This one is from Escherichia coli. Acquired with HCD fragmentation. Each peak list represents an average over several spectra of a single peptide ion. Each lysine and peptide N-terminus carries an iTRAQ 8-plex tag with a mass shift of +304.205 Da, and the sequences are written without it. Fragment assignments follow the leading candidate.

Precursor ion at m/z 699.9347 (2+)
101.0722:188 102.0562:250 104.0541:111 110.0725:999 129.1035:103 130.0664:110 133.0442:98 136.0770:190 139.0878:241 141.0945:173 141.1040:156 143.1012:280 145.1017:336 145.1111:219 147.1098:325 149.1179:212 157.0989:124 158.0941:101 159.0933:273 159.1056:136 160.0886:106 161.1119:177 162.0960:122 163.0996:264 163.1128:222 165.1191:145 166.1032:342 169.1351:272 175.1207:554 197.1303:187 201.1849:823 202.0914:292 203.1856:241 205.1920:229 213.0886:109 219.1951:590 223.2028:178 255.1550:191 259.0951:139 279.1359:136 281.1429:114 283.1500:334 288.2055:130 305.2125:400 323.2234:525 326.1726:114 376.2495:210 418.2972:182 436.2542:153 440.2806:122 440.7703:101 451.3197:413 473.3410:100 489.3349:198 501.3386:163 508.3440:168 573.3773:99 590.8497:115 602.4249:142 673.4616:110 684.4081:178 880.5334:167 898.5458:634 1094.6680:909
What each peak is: imm E = 102.0562, y1-NH3 = 158.0941, y1 = 175.1207, intact tag = 305.2125, y8-H2O^2 = 440.7703, a2 = 473.3410, b2 = 501.3386, y5 = 573.3773, y6-H2O = 684.4081, y8-H2O = 880.5334, y8 = 898.5458
Best candidate: PVPVETLLAR
Estimated confidence: fairly confident, 90%
PTMs: only the fixed ones
Chemical formula: C57[13C]7H111N16[15N]O17
Monoisotopic mass: 1397.8549 Da
Explained intensity: 17%
Species: Escherichia coli
Order not shown by the fragments: P1-V2, P3-E5, T6-A9